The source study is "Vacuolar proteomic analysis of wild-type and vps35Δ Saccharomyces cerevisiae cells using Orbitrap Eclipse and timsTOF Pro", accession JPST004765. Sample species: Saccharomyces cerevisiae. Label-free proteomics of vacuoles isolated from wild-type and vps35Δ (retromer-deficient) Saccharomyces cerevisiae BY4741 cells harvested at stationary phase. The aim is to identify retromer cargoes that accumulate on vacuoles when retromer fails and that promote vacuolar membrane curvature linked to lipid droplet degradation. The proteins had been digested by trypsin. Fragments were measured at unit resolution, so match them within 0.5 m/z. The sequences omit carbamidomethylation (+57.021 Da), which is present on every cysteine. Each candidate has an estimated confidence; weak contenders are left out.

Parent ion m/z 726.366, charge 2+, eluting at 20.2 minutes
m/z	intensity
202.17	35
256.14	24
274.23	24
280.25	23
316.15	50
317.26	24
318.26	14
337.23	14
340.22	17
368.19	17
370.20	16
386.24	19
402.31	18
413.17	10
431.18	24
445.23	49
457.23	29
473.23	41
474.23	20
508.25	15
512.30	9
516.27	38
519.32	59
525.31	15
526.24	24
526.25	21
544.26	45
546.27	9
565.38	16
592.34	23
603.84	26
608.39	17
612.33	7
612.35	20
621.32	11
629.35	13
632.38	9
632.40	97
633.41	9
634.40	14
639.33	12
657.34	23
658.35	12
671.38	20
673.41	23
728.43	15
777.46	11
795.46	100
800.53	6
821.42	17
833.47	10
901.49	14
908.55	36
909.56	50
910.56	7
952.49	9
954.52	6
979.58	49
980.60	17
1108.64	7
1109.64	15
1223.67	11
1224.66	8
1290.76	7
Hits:
#1 DIDEALYISDLGK (high)
PTMs: none
Calculated mass: 1450.7191 Da
Matched intensity: 52%
Backbone bonds with an ion: 8 of 12
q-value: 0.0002
Source protein: Uncharacterized peptidase YFR006W (YFR006W, P43590)
Taxon: Saccharomyces cerevisiae
Termini: one end was not made by the enzyme
Annotation: 795.46 = y7, 632.40 = y6, 519.32 = y5, 316.15 = a3, 445.23 = a4, 979.58 = y9, 544.26 = b5, 473.23 = b4, 516.27 = a5, 908.55 = y8, 317.26 = y3, 526.24 = b5-H2O, 657.34 = b6, 612.35 = y11(2+), 980.60 = y9 13C, 629.35 = a6, 658.35 = b6 13C, 639.33 = b6-H2O, 777.46 = y7-H2O, 1223.67 = y11, 633.41 = y6 13C, 1224.66 = y11 13C, 1108.64 = y10